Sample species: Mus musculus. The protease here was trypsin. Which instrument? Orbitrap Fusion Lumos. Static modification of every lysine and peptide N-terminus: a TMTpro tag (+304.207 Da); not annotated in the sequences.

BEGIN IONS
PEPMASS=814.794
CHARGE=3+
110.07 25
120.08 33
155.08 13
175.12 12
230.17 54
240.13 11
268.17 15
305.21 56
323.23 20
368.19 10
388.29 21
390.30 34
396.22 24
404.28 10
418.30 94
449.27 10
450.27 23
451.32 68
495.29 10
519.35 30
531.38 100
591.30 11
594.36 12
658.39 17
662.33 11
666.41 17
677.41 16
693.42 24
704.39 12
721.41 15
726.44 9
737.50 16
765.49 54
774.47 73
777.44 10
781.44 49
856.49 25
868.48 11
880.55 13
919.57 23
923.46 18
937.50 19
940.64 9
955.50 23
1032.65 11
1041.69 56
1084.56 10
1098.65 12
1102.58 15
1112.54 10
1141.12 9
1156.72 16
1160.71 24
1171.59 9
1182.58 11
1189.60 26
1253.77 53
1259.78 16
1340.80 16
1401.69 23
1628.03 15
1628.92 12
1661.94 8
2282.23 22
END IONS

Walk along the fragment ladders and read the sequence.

The precursor's neutral mass is 2441.360 Da, given m/z 814.794 and charge 3+.

Here is the y series, read from the C-terminus and starting from water plus a proton (19.018):
y1 451.32: +432.30 = K(+304.21)
y3 940.64: +489.32 = a gap that could be G + K(+304.21)
y4 1041.69: +101.05 = T
y5 1156.72: +115.03 = tentatively D
y6 1253.77: +97.05 = P
y7 1340.80: +87.03 = S
y 1661.94: +321.14 = an unresolved gap
The last y ion falls 780.43 short of MH+, which corresponds to an unresolved gap

b ions read from the N-terminal end; the starting point is a proton (1.007):
b1 418.30: +417.29 = L/I with the terminal +304.21
b2 519.35: +101.05 = T
b3 666.41: +147.06 = F
b4 781.44: +115.03 = D
b5 868.48: +87.04 = S
b6 955.50: +87.02 = S
b7 1102.58: +147.08 = F
b8 1189.60: +87.02 = S
b10 1401.69: +212.09 = a gap that could be D + P

Sequence with mass gaps: LTFDSSFSP[115.03 Da]T[489.32 Da]K. Any L could be I.

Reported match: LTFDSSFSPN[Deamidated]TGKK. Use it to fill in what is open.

- N[Deamidated]: calculated 115.027, observed 115.03
- GK[TMTpro]: calculated 489.324, observed 489.32
Calculated mass 2441.362 Da; observed 2441.360 Da.

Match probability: 0.99
Peak labels: 120.08 is imm F; 305.21 is intact tag; 390.30 is a1; 418.30 is b1; 451.32 is y1; 519.35 is b2; 666.41 is b3; 781.44 is b4; 868.48 is b5; 937.50 is b6-H2O; 940.64 is y3; 955.50 is b6; 1041.69 is y4; 1084.56 is b7-H2O; 1102.58 is b7; 1156.72 is y5; 1171.59 is b8-H2O; 1189.60 is b8; 1253.77 is y6; 1340.80 is y7; 1401.69 is b10; 1661.94 is y10